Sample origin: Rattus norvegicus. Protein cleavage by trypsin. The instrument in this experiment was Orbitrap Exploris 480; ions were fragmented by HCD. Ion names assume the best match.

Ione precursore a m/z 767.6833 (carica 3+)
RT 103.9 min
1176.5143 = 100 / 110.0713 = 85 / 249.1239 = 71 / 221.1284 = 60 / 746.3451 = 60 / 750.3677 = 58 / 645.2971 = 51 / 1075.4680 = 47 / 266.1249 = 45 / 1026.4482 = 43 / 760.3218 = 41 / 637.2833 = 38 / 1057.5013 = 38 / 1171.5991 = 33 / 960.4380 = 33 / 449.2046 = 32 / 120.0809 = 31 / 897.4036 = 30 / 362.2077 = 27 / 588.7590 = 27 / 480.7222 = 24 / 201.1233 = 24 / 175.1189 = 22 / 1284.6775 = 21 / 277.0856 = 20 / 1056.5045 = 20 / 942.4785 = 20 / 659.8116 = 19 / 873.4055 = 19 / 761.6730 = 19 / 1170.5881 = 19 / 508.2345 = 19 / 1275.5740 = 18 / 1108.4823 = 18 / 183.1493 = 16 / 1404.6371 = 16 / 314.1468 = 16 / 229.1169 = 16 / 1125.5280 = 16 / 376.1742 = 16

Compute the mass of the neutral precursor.
2300.028 Da, from (m/z − 1.00728) × 3.

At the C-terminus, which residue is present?
Arginine, symbol R.

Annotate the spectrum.
110.0713 (imm. H), 175.1189 (y1), 201.1233 (VT internal), 229.1169 (EV internal), 266.1249 (b2), 277.0856 (M(ox)E internal), 314.1468 (QQG internal), 376.1742 (b3-H2O), 449.2046 (b7++), 480.7222 (y8++), 508.2345 (y4), 588.7590 (y10++), 637.2833 (b5), 645.2971 (y5), 746.3451 (parent-CH4SO+++), 750.3677 (b6), 760.3218 (y6), 761.6730 (parent-H2O+++), 873.4055 (y7), 897.4036 (b7), 960.4380 (y8), 1026.4482 (b8), 1075.4680 (y9), 1108.4823 (b9-NH3), 1176.5143 (y10), 1275.5740 (y11)

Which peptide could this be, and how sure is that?
- HQQGWLM(ox)EVTDSLDHC(mmts)IAR [99%]

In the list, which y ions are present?
y1, y4, y5, y6, y7, y8, y9, y10 and y11.

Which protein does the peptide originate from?
Urocanate hydratase (Uroc1, D3ZIC2), residues 281 to 299.

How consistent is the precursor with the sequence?
Theoretical m/z = 767.6785, thus error = +6.3 ppm.

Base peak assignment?
m/z: 1176.5143 | Ion: y10 | Description: the last 10 residues (TDSLDHCIAR), charge 1+